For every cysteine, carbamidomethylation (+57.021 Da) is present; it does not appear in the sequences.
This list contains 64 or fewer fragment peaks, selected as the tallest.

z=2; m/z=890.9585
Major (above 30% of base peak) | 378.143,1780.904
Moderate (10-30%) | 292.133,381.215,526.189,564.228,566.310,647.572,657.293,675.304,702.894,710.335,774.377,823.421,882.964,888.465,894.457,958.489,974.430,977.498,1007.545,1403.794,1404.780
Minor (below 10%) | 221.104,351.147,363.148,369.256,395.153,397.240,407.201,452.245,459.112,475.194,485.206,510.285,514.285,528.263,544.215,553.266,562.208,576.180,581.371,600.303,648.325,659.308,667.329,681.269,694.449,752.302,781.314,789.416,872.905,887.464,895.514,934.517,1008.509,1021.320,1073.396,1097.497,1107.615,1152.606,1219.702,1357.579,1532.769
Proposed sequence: [Gln->pyro-Glu]-QHEPSLVLALEEAFSK [near certain, 99%]
Modifications: cyclisation to pyroglutamate on the N-terminus
Elemental formula: C81H125N19O26
Calculated monoisotopic mass: 1779.9043 Da
Error: -1.0 ppm
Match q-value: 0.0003
Source protein: ATPase (CHLRE_14g619350v5, A0A2K3CXV0)
Location: 566-581
Protein's organism: Chlamydomonas reinhardtii
Residues whose order the peaks leave open: Q1-E3, F14-K16
Fragment matches: y3+ +FSK (381.215) | y4+ +A (452.245) | y6+ +EE (710.335) | y7+ +L (823.421) | y8+ +A (894.457) | y9+ +L (1007.545) | y11+ +LV (1219.702) | y13+ +PS (1403.794) | b3+ +[Gln->pyro-Glu]-QHE (378.143) | b4+ +P (475.194) | b6+ +SL (675.304) | b7+ +V (774.377) | b8+ +L (887.464) | b9+ +A (958.489) | b5-H2O+ (544.215) | b6-H2O+ (657.293) | a2+ (221.104) | precursor+ (1780.904)

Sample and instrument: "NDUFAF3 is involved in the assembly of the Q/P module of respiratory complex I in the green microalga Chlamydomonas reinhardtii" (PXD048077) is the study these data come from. Source species: Chlamydomonas reinhardtii. Experimental condition: material: purified mitochondria; extract: immunoprecipitation eluate. Protein cleavage by trypsin. Mass spectrometer used: Q Exactive.